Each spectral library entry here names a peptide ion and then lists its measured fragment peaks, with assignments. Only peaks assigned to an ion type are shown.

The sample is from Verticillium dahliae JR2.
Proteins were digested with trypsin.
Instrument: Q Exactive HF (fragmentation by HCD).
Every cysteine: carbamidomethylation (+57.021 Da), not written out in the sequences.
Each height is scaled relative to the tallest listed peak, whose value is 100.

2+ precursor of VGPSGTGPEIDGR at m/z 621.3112
86.097/3 [imm(L/I)]
127.087/18 [GP-CO internal]
129.103/16 [a2+]
155.082/19 [GP internal]
157.097/30 [b2+]
167.082/8 [PS-H2O internal]
175.119/11 [y1+]
185.092/21 [PS internal]
216.097/4 [GTG internal]
224.103/17 [GPS-H2O internal]
232.141/80 [y2+]
242.114/23 [GPS internal]
299.136/10 [GPSG internal]
323.172/8 [b4-H2O+]
343.161/10 [PSGT internal]
343.677/3 [y6++]
347.167/20 [y3+]
372.188/8 [y7++]
400.183/11 [PSGTG internal]
460.255/14 [y4+]
481.241/9 [b6-H2O+]
485.732/11 [y10-H2O++]
534.261/23 [y11-H2O++]
543.265/62 [y11++]
562.772/15 [y12-H2O++]
571.774/23 [y12++]
612.303/3 [precursor-H2O++]
686.348/59 [y6+]
743.370/100 [y7+]
844.418/51 [y8+]
883.423/10 [y9-H2O+]
901.440/76 [y9+]
970.458/19 [y10-H2O+]
988.471/81 [y10+]
1085.520/11 [y11+]
1142.539/9 [y12+]
Posterior probability: 99%

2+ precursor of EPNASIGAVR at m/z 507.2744
72.082/7 [imm(V)]
86.097/13 [imm(L/I)]
87.056/9 [imm(N)]
102.056/3 [a1+]
158.093/11 [y1-NH3+]
175.119/25 [y1+]
186.088/12 [NA internal]
199.109/8 [a2+]
209.093/18 [b2-H2O+]
212.103/3 [PN internal]
228.133/2 [GAV internal]
255.109/8 [NAS-H2O internal]
257.163/3 [y2-NH3+]
273.120/2 [NAS internal]
274.188/6 [y2+]
283.141/2 [PNA internal]
323.135/100 [b3-H2O+]
328.201/2 [y3-NH3+]
345.224/6 [y3+]
385.224/2 [y4-NH3+]
394.175/18 [b4-H2O+]
402.247/90 [y4+]
442.751/4 [y9++]
481.203/9 [b5-H2O+]
515.331/44 [y5+]
585.338/2 [y6-NH3+]
602.363/78 [y6+]
673.402/25 [y7+]
770.418/3 [y8-NH3+]
787.444/19 [y8+]
Posterior probability: 99%